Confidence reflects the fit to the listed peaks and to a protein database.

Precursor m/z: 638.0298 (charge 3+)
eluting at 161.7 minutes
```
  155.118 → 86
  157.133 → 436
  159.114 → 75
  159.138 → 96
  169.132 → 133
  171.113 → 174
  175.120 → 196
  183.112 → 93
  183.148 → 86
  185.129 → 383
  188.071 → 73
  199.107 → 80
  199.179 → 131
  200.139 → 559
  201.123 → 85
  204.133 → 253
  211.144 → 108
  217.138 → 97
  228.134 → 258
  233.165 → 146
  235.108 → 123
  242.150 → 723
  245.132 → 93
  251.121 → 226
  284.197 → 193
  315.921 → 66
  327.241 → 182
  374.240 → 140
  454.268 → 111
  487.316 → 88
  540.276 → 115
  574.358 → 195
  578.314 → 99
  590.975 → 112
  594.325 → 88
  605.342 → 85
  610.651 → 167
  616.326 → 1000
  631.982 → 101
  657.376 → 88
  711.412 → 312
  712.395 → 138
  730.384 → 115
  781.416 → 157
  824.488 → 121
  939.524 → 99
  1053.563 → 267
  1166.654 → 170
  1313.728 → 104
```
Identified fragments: no ion series assigned
Candidate sequences: not identified
Observed mass: 1911.068 Da

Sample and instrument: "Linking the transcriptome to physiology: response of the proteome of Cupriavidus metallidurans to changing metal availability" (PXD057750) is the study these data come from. The sample material stems from Cupriavidus metallidurans CH34. Recorded for this sample: medium: Tris-buffered mineral salt medium with sodium gluconate. Protease for the digest: trypsin. Instrument: Orbitrap Exploris 480; fragmentation: HCD.